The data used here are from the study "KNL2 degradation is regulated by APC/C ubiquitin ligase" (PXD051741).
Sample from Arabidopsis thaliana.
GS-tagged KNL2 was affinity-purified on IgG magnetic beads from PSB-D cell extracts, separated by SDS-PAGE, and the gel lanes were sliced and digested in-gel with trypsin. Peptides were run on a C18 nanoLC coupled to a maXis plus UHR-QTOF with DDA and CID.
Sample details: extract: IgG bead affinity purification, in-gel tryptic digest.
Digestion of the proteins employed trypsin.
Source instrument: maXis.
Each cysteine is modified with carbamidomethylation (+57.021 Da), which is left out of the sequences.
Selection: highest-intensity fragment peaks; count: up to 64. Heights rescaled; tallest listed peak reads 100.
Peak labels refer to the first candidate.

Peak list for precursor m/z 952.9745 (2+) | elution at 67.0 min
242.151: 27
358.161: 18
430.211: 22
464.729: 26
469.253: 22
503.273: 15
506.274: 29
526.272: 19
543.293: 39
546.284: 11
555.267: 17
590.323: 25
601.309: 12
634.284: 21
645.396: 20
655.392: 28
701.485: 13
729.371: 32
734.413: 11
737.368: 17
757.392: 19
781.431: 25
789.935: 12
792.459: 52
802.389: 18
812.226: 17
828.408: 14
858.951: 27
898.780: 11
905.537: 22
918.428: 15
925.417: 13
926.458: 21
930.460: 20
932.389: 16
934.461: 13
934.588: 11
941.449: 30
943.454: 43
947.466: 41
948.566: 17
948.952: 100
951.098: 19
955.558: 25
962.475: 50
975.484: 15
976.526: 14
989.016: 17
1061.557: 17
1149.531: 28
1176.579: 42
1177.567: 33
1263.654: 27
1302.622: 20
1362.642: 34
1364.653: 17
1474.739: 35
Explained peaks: 503.273 (y4) | 590.323 (y5 +S) | 962.475 (y9) | 1061.557 (y10 +V) | 1176.579 (y11 +D) | 1362.642 (y12 +W) | 802.389 (y14^2+ +QL) | 858.951 (y15^2+ +I) | 430.211 (b4) | 543.293 (b5 +L) | 729.371 (b6 +W) | 943.454 (b8 +DV) | 526.272 (b5-17) | 926.458 (b8-17)
Peptide candidates:
1. GMIQLWDVDSGLSQLDK [0.99]
Elemental formula: C83H133N21O28S | Precursor error: -0.3 ppm | Explained intensity: 29% | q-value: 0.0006 | From protein: 26S proteasome non-ATPase regulatory subunit 2 homolog A (RPN1A, Q9SIV2) | Position in protein: 420-436 | Measured neutral mass: 1903.934 Da | Peptide ends: one end was not made by the enzyme | Order not shown by the fragments: G1-M2, D9-L12, Q14-K17